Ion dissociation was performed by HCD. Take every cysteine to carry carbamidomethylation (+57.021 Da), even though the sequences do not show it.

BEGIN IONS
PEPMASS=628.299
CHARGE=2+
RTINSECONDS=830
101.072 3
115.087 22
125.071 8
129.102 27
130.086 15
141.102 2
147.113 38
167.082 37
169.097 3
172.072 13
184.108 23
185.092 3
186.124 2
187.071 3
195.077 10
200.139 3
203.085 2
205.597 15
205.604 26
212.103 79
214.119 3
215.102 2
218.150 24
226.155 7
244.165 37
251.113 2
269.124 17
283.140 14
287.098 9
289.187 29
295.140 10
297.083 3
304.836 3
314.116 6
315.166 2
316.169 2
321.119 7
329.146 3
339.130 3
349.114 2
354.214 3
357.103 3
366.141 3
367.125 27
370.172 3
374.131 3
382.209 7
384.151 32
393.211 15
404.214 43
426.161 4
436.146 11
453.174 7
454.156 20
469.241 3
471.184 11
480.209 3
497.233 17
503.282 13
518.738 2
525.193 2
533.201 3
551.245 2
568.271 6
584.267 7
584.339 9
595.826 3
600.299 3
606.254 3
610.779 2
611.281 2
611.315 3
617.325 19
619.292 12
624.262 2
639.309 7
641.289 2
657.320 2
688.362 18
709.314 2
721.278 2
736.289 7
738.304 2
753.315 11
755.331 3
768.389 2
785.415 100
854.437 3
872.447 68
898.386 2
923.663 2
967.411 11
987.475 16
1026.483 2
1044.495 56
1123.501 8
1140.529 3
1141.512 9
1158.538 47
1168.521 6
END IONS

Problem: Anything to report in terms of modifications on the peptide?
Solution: The answer is no.

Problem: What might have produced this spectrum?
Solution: PNGDSPANVDAAK
Estimated probability: 0.99

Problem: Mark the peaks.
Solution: y1-H2O (129.102) | y1-NH3 (130.086) | internal PA-CO (141.102) | y1 (147.113) | internal SP-H2O (167.082) | internal PA (169.097) | internal NG (172.072) | a2 (184.108) | internal SP (185.092) | internal NV-CO (186.124) | internal DA (187.071) | b2-NH3 (195.077) | y2-H2O (200.139) | b2 (212.103) | internal NV (214.119) | internal VD (215.102) | y2 (218.150) | b3-H2O (251.113) | b3 (269.124) | internal PAN (283.140) | internal NGD (287.098) | y3 (289.187) | internal NVD (329.146) | b4-H2O (366.141) | b4-NH3 (367.125) | internal SPAN (370.172) | internal NGDS (374.131) | internal PANV (382.209) | b4 (384.151) | y8^2 (393.211) | y4 (404.214) | b5-H2O (453.174) | b5-NH3 (454.156) | b5 (471.184) | internal PANVD (497.233) | y5 (503.282) | internal PANVDA (568.271) | y6-NH3 (600.299) | y6 (617.325) | precursor-H2O^2 (619.292) | y7 (688.362) | b8-NH3 (736.289) | b8 (753.315) | y8-NH3 (768.389) | y8 (785.415) | y9-H2O (854.437) | y9 (872.447) | b10 (967.411) | y10 (987.475) | y11-H2O (1026.483) | y11 (1044.495) | y12-H2O (1140.529) | y12-NH3 (1141.512) | y12 (1158.538)

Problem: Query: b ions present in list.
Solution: b2, b3, b4, b5, b8 and b10.

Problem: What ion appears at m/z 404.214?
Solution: m/z 404.214 corresponds to y4, i.e. the last 4 residues (DAAK), charge 1+.

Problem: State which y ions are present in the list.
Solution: y1, y2, y3, y4, y5, y6, y7, y8, y9, y10, y11 and y12.

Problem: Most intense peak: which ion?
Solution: The m/z 785.415 peak is y8, meaning the last 8 residues (PANVDAAK), charge 1+.